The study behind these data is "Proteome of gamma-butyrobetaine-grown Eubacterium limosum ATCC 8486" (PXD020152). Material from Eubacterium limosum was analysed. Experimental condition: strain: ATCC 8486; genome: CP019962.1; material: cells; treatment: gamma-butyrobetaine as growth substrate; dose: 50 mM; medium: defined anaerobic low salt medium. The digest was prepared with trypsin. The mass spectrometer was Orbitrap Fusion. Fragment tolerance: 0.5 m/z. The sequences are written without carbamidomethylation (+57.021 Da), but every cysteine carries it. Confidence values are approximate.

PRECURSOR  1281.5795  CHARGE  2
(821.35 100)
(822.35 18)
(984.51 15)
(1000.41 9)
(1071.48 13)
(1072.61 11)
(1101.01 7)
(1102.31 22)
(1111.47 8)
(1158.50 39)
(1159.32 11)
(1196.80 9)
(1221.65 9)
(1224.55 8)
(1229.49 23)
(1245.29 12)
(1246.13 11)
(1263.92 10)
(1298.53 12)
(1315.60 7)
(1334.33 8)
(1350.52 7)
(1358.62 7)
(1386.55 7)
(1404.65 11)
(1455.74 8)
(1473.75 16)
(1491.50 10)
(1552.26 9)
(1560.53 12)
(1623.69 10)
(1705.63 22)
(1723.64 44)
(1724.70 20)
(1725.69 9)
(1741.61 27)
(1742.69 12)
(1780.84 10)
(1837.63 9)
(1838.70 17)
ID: AFTEYLGGTYTEASSYPAWEYR, very high, 99%
Modified residues: none | Elemental formula: C119H160N26O38 | Theoretical neutral mass: 2561.1387 Da | Precursor mass error: +2.2 ppm | Backbone bonds with an ion: 10 of 21 | Observed mass: 2561.144 Da | Residues the ladder does not order: A1-L6, T9-T11, A18-R22
What each peak is:
mz,ion
821.35,y6
822.35,y6 isotope
984.51,y7
1071.48,y8
1072.61,y8 isotope
1158.50,y9
1159.32,y9 isotope
1229.49,y10
1315.60,b12-18
1358.62,y11
1386.55,b13-18
1404.65,b13
1473.75,b14-18
1491.50,b14
1560.53,b15-18
1705.63,y14-18
1723.64,y14
1724.70,y14 isotope
1741.61,b16
1742.69,b16 isotope
1780.84,y15
1837.63,y16
1838.70,b17